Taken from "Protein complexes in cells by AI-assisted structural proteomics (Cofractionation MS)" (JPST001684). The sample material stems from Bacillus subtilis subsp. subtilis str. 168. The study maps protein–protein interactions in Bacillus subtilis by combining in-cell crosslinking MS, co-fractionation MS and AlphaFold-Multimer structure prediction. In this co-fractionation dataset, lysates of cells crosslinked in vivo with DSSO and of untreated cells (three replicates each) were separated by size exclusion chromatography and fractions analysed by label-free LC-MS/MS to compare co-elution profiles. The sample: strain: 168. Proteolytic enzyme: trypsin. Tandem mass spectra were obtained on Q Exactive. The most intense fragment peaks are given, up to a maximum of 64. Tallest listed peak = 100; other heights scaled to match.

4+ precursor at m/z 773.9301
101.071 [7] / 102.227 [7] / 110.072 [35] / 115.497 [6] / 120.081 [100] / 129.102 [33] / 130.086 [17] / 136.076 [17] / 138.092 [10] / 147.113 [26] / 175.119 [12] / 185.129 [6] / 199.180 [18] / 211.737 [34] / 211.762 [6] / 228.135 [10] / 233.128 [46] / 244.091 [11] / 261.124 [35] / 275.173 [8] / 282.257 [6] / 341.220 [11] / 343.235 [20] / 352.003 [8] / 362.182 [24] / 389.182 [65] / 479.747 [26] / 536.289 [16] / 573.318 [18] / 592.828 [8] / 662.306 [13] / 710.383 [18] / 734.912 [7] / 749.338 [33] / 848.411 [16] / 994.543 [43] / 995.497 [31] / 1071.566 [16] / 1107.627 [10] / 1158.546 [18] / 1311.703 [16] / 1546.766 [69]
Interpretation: (pyro)-QLHPGRTANILLNGSLIGFIGQVHPSLEK
Estimated confidence: highly likely
Alternative assignments: none
Theoretical neutral mass: 3091.6931 Da
Mass error: -0.6 ppm
Intensity explained: 47%
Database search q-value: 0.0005
Protein match: Phenylalanine--tRNA ligase beta subunit (pheT, P17922)
Organism: Bacillus subtilis
Precursor neutral mass: 3091.691 Da
Order taken from the database: Q1-H3, P4-N9, L12-G14, S15-I17, G18-F19, G21-V23, P25-E28
Peaks accounted for:
  101.071 imm. Q
  110.072 imm. H
  120.081 imm. F
  129.102 y1-H2O
  130.086 y1-NH3
  147.113 y1
  228.135 int NI
  341.220 int NIL
  362.182 b3
  479.747 b9 2+
  536.289 b10 2+
  573.318 y5
  592.828 b11 2+
  710.383 y6
  734.912 b14 2+
  994.543 y9
  1071.566 b10
  1107.627 y10
  1311.703 y12